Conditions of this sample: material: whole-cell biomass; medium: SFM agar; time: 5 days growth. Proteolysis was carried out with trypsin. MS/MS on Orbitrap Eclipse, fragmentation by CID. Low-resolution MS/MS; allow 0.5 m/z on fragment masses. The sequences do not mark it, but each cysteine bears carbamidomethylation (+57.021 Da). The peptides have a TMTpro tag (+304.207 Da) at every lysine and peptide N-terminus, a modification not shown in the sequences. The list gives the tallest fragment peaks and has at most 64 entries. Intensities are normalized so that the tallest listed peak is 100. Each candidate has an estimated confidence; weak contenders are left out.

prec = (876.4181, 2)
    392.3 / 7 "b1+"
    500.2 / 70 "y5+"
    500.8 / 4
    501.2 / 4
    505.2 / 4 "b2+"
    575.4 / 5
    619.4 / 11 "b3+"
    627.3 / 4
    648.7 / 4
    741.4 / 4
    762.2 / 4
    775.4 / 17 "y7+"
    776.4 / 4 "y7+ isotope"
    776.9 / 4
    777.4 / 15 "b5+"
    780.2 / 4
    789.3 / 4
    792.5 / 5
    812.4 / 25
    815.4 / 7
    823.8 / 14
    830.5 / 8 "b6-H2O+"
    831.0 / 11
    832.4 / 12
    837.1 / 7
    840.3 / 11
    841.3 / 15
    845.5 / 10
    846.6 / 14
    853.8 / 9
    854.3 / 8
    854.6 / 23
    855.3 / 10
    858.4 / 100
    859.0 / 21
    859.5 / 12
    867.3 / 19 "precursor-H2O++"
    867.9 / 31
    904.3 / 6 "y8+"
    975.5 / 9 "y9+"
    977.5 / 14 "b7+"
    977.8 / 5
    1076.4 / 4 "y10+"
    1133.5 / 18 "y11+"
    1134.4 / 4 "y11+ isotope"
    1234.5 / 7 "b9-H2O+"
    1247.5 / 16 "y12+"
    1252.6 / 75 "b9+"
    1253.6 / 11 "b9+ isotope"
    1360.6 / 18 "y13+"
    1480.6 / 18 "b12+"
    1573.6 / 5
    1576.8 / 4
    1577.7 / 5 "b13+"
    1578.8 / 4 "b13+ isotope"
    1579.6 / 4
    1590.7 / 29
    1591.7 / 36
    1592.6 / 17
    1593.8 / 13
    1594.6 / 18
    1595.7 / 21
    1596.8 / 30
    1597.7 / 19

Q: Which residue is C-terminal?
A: Arginine, written R.

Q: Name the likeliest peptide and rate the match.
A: SLNGTAECDGGNPR - 0.99